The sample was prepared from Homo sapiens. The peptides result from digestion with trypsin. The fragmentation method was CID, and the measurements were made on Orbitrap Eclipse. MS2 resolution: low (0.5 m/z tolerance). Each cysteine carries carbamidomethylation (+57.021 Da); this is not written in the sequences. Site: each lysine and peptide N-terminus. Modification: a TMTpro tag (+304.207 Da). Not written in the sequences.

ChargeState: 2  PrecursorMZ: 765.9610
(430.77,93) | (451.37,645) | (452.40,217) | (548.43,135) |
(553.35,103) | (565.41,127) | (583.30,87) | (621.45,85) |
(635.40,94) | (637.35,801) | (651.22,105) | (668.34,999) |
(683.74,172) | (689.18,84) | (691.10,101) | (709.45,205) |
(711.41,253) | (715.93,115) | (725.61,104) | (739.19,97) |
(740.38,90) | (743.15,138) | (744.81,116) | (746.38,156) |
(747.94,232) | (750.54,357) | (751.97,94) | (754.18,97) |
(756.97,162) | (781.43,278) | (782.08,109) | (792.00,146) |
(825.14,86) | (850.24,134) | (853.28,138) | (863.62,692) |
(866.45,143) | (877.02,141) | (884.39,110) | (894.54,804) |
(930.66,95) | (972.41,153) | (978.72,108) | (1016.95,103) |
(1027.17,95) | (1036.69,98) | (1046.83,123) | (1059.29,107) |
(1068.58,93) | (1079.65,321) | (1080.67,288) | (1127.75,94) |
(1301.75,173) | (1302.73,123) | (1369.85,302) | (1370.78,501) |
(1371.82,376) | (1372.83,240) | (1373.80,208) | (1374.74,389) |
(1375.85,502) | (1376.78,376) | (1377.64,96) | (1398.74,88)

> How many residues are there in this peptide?
Peptide length = 7 residues.

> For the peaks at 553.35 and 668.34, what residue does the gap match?
Between the peaks lies a gap of 114.99, matching aspartate (D), for which the residue mass is 115.03.

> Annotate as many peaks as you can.
451.37 [y1+], 637.35 [y2+], 750.54 [y3+], 863.62 [y4+], 978.72 [y5+], 1079.65 [y6+], 553.35 [b2+], 668.34 [b3+], 781.43 [b4+], 894.54 [b5+], 756.97 [p-H2O++]

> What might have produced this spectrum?
  FTDLIWK (confidence 99%)

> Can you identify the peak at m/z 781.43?
The peak at m/z 781.43 is assigned to b4+, which represents the first 4 residues (FTDL), charge 1+.

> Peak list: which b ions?
b2, b3, b4 and b5.

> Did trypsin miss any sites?
No.